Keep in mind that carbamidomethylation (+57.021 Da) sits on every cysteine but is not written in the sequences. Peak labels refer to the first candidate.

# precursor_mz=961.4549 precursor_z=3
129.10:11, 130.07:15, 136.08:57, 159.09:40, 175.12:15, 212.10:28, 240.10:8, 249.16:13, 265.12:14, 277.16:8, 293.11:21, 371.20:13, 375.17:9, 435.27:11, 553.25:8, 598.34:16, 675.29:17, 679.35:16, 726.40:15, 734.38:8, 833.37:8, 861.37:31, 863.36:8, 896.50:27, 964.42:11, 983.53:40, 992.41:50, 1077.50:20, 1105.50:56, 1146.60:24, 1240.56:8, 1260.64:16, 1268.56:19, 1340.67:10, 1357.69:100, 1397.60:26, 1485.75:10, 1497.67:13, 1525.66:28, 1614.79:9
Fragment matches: y(1) (175.12), y(3) (435.27), y(4) (598.34), y(5) (726.40), y(7) (896.50), y(8) (983.53), y(9) (1146.60), y(10) (1260.64), y(11) (1357.69), y(11)^2+ (679.35), y(12) (1485.75), y(13) (1614.79), b(3) (371.20), b(6) (675.29), b(7) (861.37), b(8) (992.41), b(9) (1105.50), b(9)^2+ (553.25), b(10) (1268.56), b(11) (1397.60), b(12) (1525.66), y(11)-NH3 (1340.67), y(12)-H2O^2+ (734.38), a(7) (833.37), a(8) (964.42), a(9) (1077.50), a(10) (1240.56), a(12) (1497.67), internal-PN (212.10), internal-LY-CO (249.16), internal-YE-CO (265.12), internal-LY (277.16), internal-YE (293.11), internal-PNY (375.17), imm. Y (136.08), imm. W (159.09)
Ranked matches:
- RVDSGCWMLYEQPNYSGLQYFLR (prob. 0.99)
Modified residues: only the fixed ones | Molecular formula: C130H188N34O37S2 | Bond coverage: 16 of 22 | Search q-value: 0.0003 | Order not shown by the fragments: R1-D3, S4-C6, G17-L18, F21-L22

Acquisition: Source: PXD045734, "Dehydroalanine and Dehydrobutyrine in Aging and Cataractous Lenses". The sample material stems from Homo sapiens. Experimental condition: material: lens fiber cells; extract: urea-insoluble fraction; lens region: inner nucleus. Digestion of the proteins employed trypsin. For these measurements the instrument was Q Exactive and fragmentation was done by HCD.